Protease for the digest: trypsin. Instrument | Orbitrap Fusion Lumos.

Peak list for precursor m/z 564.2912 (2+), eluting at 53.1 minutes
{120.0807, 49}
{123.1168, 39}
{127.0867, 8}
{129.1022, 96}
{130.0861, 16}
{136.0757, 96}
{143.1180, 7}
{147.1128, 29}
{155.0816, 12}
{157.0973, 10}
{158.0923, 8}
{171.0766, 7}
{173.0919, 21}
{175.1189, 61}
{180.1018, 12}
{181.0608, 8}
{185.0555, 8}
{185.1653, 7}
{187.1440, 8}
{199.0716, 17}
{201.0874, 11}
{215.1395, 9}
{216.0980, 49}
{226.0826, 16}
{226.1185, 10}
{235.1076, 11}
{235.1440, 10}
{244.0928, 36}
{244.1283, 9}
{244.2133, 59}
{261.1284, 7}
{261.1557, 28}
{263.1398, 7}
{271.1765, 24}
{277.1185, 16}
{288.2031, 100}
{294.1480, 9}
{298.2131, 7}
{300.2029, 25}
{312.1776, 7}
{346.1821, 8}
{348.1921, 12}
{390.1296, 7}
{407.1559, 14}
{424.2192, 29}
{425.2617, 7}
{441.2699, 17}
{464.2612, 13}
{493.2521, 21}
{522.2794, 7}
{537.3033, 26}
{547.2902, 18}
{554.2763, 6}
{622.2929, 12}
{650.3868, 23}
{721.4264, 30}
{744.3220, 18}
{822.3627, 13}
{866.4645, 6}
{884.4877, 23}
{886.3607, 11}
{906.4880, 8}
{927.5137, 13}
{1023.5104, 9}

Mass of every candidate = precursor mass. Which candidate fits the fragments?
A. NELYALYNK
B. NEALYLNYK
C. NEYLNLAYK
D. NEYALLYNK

Final answer: D, NEYALLYNK.

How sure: near certain, 99%
Explained peaks:
- y1, 147.1128
- y2, 261.1557
- y3, 424.2192
- y4, 537.3033
- y5, 650.3868
- y6, 721.4264
- y7, 884.4877
- b2, 244.0928
- b3, 407.1559
- y1-18, 129.1022
- y1-17, 130.0861
- y2-17, 244.1283
- b2-18, 226.0826
- b3-17, 390.1296
- a2, 216.0980
- internal-ALL, 298.2131
- internal-YAL, 348.1921
- immonium Y, 136.0757